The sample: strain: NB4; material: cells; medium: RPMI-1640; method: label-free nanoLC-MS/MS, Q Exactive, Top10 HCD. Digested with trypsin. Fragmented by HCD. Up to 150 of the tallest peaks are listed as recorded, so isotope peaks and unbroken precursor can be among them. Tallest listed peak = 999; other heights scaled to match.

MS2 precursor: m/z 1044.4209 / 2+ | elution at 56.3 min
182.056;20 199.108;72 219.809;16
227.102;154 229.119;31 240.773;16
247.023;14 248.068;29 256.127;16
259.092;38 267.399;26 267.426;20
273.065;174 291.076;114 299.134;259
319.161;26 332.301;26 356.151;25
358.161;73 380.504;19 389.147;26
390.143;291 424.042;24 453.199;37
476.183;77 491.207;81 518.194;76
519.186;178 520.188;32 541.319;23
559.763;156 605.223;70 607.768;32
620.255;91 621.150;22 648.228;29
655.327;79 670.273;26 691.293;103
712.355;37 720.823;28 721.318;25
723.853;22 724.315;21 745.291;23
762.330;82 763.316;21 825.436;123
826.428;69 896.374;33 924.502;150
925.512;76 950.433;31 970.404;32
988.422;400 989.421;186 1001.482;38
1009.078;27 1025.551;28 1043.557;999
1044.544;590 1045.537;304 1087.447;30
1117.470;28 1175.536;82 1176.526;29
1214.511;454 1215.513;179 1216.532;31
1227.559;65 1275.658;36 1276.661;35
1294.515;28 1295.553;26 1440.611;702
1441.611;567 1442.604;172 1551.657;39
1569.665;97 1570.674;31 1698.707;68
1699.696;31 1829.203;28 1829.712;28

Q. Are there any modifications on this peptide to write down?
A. Reportable modification: yes; carbamylation on the N-terminus and carbamidomethylation on C2.

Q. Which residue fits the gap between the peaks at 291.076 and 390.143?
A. Between the peaks lies a gap of 99.067, matching valine (V), for which the residue mass is 99.068.

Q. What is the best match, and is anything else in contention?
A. (carb)-SC(cam)VEEPEPEPEAAEGDGDK (secure)

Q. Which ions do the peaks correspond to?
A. internal-EP-CO (199.108), internal-EP (227.102), internal-VE (229.119), internal-EE (259.092), b2-H2O (273.065), b2 (291.076), y3 (319.161), internal-VEE (358.161), internal-C(cam)VE (389.147), b3 (390.143), internal-EPEP (453.199), y5 (491.207), internal-C(cam)VEE (518.194), b4 (519.186), b4 13C (520.188), y12²⁺ (607.768), y6 (620.255), b5 (648.228), y7 (691.293), y14²⁺ (720.823), y14²⁺ 13C (721.318), b6 (745.291), y8 (762.330), y10-H2O (970.404), y10 (988.422), y10 13C (989.421), y11 (1117.470), y12 (1214.511), y12 13C (1215.513), y14 (1440.611), y14 13C (1441.611), y14 13C2 (1442.604), y15-H2O (1551.657), y15 (1569.665), y15 13C (1570.674), y16 (1698.707), y16 13C (1699.696)